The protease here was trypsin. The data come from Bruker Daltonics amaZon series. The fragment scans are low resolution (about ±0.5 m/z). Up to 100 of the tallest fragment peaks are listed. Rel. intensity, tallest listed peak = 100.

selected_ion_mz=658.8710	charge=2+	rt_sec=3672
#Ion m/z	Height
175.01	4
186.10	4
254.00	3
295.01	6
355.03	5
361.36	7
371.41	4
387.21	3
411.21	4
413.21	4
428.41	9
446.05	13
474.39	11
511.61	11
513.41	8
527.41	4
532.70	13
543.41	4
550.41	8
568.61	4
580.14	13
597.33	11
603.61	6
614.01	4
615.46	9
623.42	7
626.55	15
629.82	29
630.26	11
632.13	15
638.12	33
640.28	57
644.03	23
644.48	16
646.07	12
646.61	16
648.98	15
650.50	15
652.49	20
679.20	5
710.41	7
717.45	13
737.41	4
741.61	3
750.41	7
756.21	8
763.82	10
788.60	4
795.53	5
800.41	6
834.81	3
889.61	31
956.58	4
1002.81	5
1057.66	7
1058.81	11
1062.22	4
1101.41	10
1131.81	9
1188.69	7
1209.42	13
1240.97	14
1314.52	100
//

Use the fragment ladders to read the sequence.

The precursor sits at m/z 658.8710 with charge 2+, so the neutral mass is 1315.727 Da.

y series from the C-terminal end, starting value H2O + H+ (19.018):
y 361.36: +342.34 = a gap (could be R + W, in either order)
y 474.39: +113.03 = L/I
y 603.61: +129.22 = E
y 717.45: +113.84 = N
y 788.60: +71.15 = A
y 889.61: +101.01 = T
y 1002.81: +113.20 = L/I
y 1131.81: +129.00 = E
Last y ion to MH+: 184.92 = a gap (could be A + N, or G + K/Q, in either order)

Starting from a proton (1.007), the b series reads from the N-terminus:
b2 186.10: +185.09 = a gap (could be A + N, or G + K/Q, in either order)
b4 428.41: +242.31 = a gap (could be E + L/I, or K/Q + N, in either order)
b 956.58: +528.17 = residues left unassigned
b 1057.66: +101.08 = T
Step from the last b ion to MH+ less water: 241.06 = a gap (could be K/Q + L/I, in either order)

Partial sequence: [gap 185.09]ELTANELT[gap 241.06]. Any L could be I.

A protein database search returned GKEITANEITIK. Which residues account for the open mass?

GK accounts for the 185.09 gap (calc. 185.116).
IK accounts for the 241.06 gap (calc. 241.179).
Calculated mass 1315.735 Da; observed 1315.727 Da.

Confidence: very strong
Matched peaks: 186.10 [b_2]; 361.36 [y_3]; 411.21 [b_4-NH3]; 428.41 [b_4]; 474.39 [y_4]; 603.61 [y_5]; 630.26 [y_11(2+)]; 717.45 [y_6]; 788.60 [y_7]; 889.61 [y_8]; 956.58 [b_9]; 1002.81 [y_9]; 1057.66 [b_10]; 1131.81 [y_10]